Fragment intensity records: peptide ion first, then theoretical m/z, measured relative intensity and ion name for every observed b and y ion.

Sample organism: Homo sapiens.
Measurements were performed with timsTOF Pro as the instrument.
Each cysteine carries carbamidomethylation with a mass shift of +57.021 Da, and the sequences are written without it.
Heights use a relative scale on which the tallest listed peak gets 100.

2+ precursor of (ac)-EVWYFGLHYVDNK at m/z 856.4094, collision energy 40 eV
261.156|100 (y2+)
271.129|48 (b2+)
376.183|43 (y3+)
457.208|58 (b3+)
475.251|81 (y4+)
620.271|42 (b4+)
638.314|49 (y5+)
767.340|20 (b5+)
775.373|77 (y6+)
945.479|46 (y8+)
1074.504|46 (b8+)
1092.547|44 (y9+)
1237.568|10 (b9+)
1255.611|63 (y10+)
1336.636|12 (b10+)
1441.690|10 (y11+)
1451.663|52 (b11+)

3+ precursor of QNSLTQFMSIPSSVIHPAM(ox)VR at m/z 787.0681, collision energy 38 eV
243.109|7 (b2+)
274.187|21 (y2+)
330.141|31 (b3+)
363.689|28 (y6++)
421.223|14 (y3+)
443.225|31 (b4+)
469.766|30 (y8++)
492.260|24 (y4+)
513.282|29 (y9++)
544.273|12 (b5+)
589.313|49 (y5+)
605.324|44 (y11++)
661.866|100 (y12++)
672.331|6 (b6+)
705.382|35 (y13++)
726.372|47 (y6+)
770.902|49 (y14++)
819.400|13 (b7+)
839.456|27 (y7+)
844.437|5 (y15++)
908.466|24 (y16++)
934.472|24 (b17++)
938.524|30 (y8+)
950.440|13 (b8+)
958.990|24 (y17++)
1025.556|20 (y9+)
1037.472|16 (b9+)
1059.048|48 (y19++)
1112.588|11 (y10+)
1116.069|47 (y20++)
1209.641|61 (y11+)

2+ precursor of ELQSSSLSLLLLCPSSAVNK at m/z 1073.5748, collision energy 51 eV
261.156|53 (y2+)
360.224|96 (y3+)
371.193|91 (b3+)
431.261|100 (y4+)
458.225|54 (b4+)
518.293|24 (y5+)
545.257|61 (b5+)
605.325|71 (y6+)
632.289|25 (b6+)
702.378|82 (y7+)
745.373|53 (b7+)
832.405|50 (b8+)
862.409|82 (y8+)
945.489|61 (b9+)
975.493|11 (y9+)
1058.573|21 (b10+)
1088.577|45 (y10+)
1171.657|11 (b11+)
1201.661|29 (y11+)
1314.745|62 (y12+)
1401.777|32 (y13+)

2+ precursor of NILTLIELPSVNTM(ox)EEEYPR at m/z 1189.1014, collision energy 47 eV
272.172|71 (y2+)
435.235|60 (y3+)
442.266|100 (b4+)
555.350|74 (b5+)
668.434|64 (b6+)
693.320|35 (y5+)
797.477|84 (b7+)
822.363|66 (y6+)
910.561|86 (b8+)
1184.489|60 (y9+)
1467.642|53 (y12+)
1580.726|36 (y13+)

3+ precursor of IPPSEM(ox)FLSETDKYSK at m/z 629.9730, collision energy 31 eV
211.144|49 (b2+)
263.155|10 (y4++)
397.208|94 (y3+)
525.303|10 (y4+)
640.330|30 (y5+)
671.307|87 (b6+)
741.378|9 (y6+)
746.355|10 (b13++)
790.861|47 (y13++)
818.375|21 (b7+)
839.387|100 (y14++)
870.420|41 (y7+)
871.403|28 (b15++)
887.914|42 (y15++)
957.452|61 (y8+)
1070.536|47 (y9+)
1364.640|21 (y11+)

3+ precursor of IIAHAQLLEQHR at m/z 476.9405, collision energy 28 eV
227.175|36 (b2+)
312.178|37 (y2+)
398.227|23 (y6++)
435.271|41 (b4+)
440.236|57 (y3+)
497.775|30 (y8++)
506.309|13 (b5+)
566.305|74 (y9++)
569.279|100 (y4+)
601.823|90 (y10++)
634.367|30 (b6+)
658.365|58 (y11++)
682.363|43 (y5+)
747.451|19 (b7+)
795.447|55 (y6+)
923.506|35 (y7+)
994.543|28 (y8+)
1202.639|5 (y10+)

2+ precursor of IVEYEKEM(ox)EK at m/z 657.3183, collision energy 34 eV
342.202|94 (b3+)
423.191|37 (y3+)
505.266|23 (b4+)
552.233|100 (y4+)
634.308|66 (b5+)
680.328|69 (y5+)
809.371|45 (y6+)
972.434|12 (y7+)
1038.481|54 (b8+)
1101.477|43 (y8+)
1167.524|27 (b9+)

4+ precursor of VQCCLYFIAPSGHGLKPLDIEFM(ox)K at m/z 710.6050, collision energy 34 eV
228.134|34 (b2+)
294.148|65 (y2+)
388.165|39 (b3+)
441.217|35 (y3+)
504.757|25 (y8++)
548.196|23 (b4+)
570.259|42 (y4+)
661.280|69 (b5+)
683.343|14 (y5+)
722.387|27 (y12++)
750.898|37 (y13++)
767.352|25 (b13++)
794.414|31 (y14++)
798.370|24 (y6+)
824.343|45 (b6+)
842.940|100 (y15++)
878.459|73 (y16++)
911.454|39 (y7+)
935.001|24 (y17++)
971.411|41 (b7+)
1008.507|41 (y8+)
1008.535|30 (y18++)
1021.521|19 (b18++)
1090.066|43 (y19++)
1146.609|31 (y20++)
1226.624|23 (y21++)
1306.708|12 (y11+)

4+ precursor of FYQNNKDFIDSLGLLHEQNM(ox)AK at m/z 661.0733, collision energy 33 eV
311.139|38 (b2+)
365.185|42 (y3+)
398.193|20 (b6++)
437.198|42 (y7++)
439.198|32 (b3+)
455.706|42 (b7++)
479.228|34 (y4+)
493.740|41 (y8++)
550.282|37 (y9++)
553.241|15 (b4+)
578.793|54 (y10++)
607.287|26 (y5+)
635.335|58 (y11++)
643.296|17 (b10++)
667.283|49 (b5+)
678.851|60 (y12++)
686.812|44 (b11++)
736.329|54 (y6+)
736.364|44 (y13++)
792.906|38 (y14++)
828.407|29 (b14++)
866.440|100 (y15++)
873.388|57 (y7+)
910.405|28 (b7+)
923.954|19 (y16++)
986.472|24 (y8+)
988.001|42 (y17++)
1057.474|36 (b8+)
1099.556|25 (y9+)
1102.044|40 (y19++)
1156.578|38 (y10+)
1356.694|23 (y12+)

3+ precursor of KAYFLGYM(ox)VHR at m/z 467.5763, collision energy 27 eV
279.644|32 (y4++)
312.178|41 (y2+)
312.181|23 (b5++)
363.203|19 (b3+)
389.687|35 (y6++)
411.246|100 (y3+)
422.224|32 (b7++)
446.229|33 (y7++)
510.271|36 (b4+)
519.763|49 (y8++)
545.276|25 (b9++)
558.282|37 (y4+)
623.355|21 (b5+)
636.813|26 (y10++)
680.377|54 (b6+)
721.345|33 (y5+)
778.366|30 (y6+)
843.440|6 (b7+)
891.451|32 (y7+)
990.475|5 (b8+)
1038.519|30 (y8+)

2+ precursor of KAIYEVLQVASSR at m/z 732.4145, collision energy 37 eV
200.139|28 (b2+)
313.223|100 (b3+)
349.183|24 (y3+)
420.220|13 (y4+)
476.287|25 (b4+)
519.289|19 (y5+)
605.329|45 (b5+)
647.347|77 (y6+)
704.398|8 (b6+)
760.431|69 (y7+)
817.482|19 (b7+)
859.500|34 (y8+)
945.540|13 (b8+)
988.542|42 (y9+)
1044.609|10 (b9+)
1115.646|9 (b10+)
1151.605|26 (y10+)
1202.678|15 (b11+)
1264.690|10 (y11+)
1335.727|3 (y12+)

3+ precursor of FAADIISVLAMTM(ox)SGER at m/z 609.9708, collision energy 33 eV
219.113|47 (b2+)
290.150|10 (b3+)
405.177|72 (b4+)
448.215|78 (y4+)
518.261|100 (b5+)
595.250|71 (y5+)
696.298|40 (y6+)
718.377|22 (b7+)
817.445|34 (b8+)
827.339|12 (y7+)
898.376|10 (y8+)
1011.460|43 (y9+)